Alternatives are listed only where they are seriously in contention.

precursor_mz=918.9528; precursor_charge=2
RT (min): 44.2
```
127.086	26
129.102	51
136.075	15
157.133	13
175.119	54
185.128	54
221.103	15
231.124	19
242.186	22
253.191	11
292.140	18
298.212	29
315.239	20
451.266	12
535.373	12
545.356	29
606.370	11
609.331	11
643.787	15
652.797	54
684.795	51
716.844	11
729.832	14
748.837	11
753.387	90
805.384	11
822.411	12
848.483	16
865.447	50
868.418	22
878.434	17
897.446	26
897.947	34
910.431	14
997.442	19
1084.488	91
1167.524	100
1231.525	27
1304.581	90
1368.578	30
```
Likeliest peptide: IALK[Carbamyl]HM[Oxidation]SEDGSSAYLR
Estimated confidence: 85%
Alternatives: none
Molecular formula: C77H125N23O27S
Explained intensity: 55%
Backbone bonds with an ion: 9 of 15
Protein: Fascin (PTSG_05707, F2UAZ6)
Residues: 460-475
Observed mass: 1835.891 Da
Order not fixed by the main ion series: I1-A2, M6-E8, G10-S11, S12-A13, Y14-L15
Assignments: {"immonium Y": 136.075, "a2": 157.133, "y1": 175.119, "b2": 185.128, "b3": 298.212, "y3": 451.266, "b5": 606.370, "y5": 609.331, "y12-CH4SO++": 652.797, "y12++": 684.795, "y7": 753.387, "y8": 868.418, "p-NH3++": 910.431, "y11-CH4SO": 1167.524, "y11": 1231.525, "y12-CH4SO": 1304.581, "y12": 1368.578}

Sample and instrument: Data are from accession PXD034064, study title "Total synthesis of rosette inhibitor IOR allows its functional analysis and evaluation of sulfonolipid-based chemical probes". Peptides were generated by digestion with trypsin.